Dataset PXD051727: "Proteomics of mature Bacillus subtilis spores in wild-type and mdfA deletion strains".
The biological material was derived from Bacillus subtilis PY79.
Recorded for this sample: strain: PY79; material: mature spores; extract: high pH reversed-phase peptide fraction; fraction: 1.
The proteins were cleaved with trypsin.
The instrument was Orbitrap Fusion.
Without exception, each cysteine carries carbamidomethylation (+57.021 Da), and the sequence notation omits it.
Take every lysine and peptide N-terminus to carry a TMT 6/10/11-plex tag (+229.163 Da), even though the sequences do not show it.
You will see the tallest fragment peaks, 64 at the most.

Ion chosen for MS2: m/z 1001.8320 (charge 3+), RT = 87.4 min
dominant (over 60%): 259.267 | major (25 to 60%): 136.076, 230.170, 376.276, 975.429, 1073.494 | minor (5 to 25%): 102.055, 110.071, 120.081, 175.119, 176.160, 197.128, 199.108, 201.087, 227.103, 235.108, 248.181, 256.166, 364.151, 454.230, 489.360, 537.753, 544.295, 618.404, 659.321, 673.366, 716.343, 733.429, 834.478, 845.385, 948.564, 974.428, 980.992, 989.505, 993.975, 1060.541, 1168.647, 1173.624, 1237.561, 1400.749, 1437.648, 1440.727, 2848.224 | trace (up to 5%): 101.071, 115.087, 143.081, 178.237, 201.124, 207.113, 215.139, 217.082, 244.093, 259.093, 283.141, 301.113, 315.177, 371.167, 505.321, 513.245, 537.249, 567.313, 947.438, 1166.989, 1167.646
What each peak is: 101.071 immonium Q; 102.055 immonium E; 136.076 immonium Y; 230.170 intact tag; 364.151 int YAE; 376.276 y1; 489.360 y2; 544.295 b3; 618.404 y3; 659.321 b4; 716.343 b5; 733.429 y4; 834.478 y5; 845.385 b6; 974.428 b7; 975.429 b7 isotope; 1073.494 b8; 1167.646 y8; 1168.647 y8 isotope
Hits:
  ANEN[+0.9840]GEEVYAELASQGYITDEIK as its M+1 isotope (75%)
  ANEN[+0.9840]GEEVYAELASQ[+0.9840]GYITDEIK (15%)
A deamidated peptide is hard to tell from a heavier isotope of the unmodified one.
Source protein: Putative NAD(P)H nitroreductase YodC (yodC, P81102) | Protein positions: 86-108 | Species: Bacillus subtilis